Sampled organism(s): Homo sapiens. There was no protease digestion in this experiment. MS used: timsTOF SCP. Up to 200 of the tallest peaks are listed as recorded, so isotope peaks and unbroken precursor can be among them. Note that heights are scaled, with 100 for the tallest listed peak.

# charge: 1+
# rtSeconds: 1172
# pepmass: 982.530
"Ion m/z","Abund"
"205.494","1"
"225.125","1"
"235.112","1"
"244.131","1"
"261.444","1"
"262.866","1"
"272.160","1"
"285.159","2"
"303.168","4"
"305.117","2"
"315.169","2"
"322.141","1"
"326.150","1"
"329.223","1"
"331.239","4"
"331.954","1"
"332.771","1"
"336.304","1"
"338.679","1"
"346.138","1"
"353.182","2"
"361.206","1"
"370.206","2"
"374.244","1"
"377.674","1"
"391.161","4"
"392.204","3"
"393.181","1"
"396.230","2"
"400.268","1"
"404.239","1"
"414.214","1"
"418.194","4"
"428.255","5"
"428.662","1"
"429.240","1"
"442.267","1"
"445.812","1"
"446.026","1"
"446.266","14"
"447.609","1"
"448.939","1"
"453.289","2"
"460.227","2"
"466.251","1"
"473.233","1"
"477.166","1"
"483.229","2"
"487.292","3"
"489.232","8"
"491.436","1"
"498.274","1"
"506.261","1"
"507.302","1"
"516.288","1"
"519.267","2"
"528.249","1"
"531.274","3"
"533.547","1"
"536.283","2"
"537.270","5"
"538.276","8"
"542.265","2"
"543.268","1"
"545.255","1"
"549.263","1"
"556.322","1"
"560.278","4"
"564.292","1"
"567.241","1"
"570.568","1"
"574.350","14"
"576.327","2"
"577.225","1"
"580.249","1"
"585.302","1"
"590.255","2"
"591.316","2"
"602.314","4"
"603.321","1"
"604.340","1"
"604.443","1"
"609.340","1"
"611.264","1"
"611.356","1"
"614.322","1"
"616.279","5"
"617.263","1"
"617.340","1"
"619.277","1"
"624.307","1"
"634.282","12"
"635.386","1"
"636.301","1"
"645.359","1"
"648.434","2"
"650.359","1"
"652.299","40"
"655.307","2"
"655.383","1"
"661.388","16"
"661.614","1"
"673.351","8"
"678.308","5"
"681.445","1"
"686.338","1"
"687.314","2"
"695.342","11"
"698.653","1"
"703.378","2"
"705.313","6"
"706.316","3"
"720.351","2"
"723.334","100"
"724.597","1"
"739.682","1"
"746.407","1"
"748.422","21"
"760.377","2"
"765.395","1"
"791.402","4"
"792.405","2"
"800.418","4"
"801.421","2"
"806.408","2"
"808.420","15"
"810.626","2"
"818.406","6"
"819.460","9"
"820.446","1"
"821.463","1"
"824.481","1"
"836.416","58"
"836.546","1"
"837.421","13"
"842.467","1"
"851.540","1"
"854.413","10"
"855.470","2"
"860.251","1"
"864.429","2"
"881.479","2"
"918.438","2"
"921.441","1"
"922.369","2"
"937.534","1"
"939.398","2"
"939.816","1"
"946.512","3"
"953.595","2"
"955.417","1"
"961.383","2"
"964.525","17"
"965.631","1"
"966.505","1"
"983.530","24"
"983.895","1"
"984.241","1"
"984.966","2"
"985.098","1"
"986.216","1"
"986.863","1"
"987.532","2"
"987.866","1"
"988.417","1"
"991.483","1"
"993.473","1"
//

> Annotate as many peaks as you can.
y3 331.239, y4 446.266, y5 574.350, y6 661.388, y7 748.422, y8 819.460, b2 235.112, b3 322.141, b5 537.270, b6 652.299, b7 723.334, b8 836.416, y4-H2O 428.255, y4-NH3 429.240, b4-H2O 391.161, b5-H2O 519.267, b6-H2O 634.282, b7-H2O 705.313, b8-H2O 818.406, a6 624.307, a7 695.342, a8 808.420, precursor-H2O 964.525, int KD 244.131, int SSK-H2O 285.159, int SSK 303.168, int KDA 315.169, int SSKD 418.194, b7-H2O 13C 706.316, b8 13C 837.421

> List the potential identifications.
1. YASSKDAIK: 99%

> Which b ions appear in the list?
b2, b3, b5, b6, b7 and b8.